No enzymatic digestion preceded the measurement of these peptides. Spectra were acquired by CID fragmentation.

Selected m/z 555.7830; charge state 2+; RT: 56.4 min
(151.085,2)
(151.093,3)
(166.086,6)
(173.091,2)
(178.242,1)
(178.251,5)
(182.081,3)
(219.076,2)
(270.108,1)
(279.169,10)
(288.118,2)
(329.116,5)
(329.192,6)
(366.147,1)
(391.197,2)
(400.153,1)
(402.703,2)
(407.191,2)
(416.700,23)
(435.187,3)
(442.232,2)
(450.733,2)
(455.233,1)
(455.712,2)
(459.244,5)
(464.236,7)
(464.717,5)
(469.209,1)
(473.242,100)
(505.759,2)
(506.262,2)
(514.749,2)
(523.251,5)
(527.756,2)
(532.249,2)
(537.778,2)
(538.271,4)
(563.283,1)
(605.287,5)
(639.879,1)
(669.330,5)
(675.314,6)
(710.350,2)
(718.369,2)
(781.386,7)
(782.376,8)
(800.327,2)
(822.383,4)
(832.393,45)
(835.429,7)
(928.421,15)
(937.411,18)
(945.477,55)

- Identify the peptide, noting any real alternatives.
  - RATPENYLF | very high, 99%

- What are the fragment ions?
  166.086 → y1
279.169 → y2
329.192 → b3
391.197 → internal NYL
416.700 → b7++
442.232 → y3
464.236 → b8-H2O++
473.242 → b8++
669.330 → b6
782.376 → y6
832.393 → b7
945.477 → b8
Probable second peptide in the scan: ATDFKFAM[Oxidation]Y, 2+, precursor 555.25. Ions: b2 173.091, y1 182.081, b3 288.118, y2 329.116, y3 400.153, b4 435.187, b5 563.283, y5 675.314, b6 710.350, b7 781.386, y6 822.383, b8 928.421, y7 937.411